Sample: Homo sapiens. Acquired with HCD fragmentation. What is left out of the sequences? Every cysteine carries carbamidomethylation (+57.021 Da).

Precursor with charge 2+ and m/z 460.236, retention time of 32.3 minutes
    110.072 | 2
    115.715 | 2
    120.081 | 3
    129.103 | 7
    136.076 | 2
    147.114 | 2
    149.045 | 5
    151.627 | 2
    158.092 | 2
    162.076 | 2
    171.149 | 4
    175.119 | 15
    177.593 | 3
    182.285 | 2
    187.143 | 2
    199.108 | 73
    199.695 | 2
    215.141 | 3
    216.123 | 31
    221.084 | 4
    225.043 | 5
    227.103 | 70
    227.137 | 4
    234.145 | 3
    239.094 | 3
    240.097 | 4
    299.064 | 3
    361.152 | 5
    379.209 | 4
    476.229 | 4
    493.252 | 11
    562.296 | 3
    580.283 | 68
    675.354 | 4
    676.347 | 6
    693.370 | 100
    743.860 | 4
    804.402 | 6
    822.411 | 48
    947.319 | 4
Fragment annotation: 175.12 is y1 +R; 379.21 is y3 +GF; 493.25 is y4 +N; 580.28 is y5 +S; 693.37 is y6 +I; 822.41 is y7 +E; 227.10 is b2 +PE; 158.09 is y1-NH3; 476.23 is y4-NH3; 675.35 is y6-H2O; 676.35 is y6-NH3; 804.40 is y7-H2O; 199.11 is a2; 120.08 is imm(F)
Rank 1: PEISNGFR (high)
Molecular formula: C40H62N12O13
Calculated monoisotopic mass: 918.4559 Da
Bond coverage: 6 of 7
Protein's organism: Homo sapiens
Measured neutral mass: 918.457 Da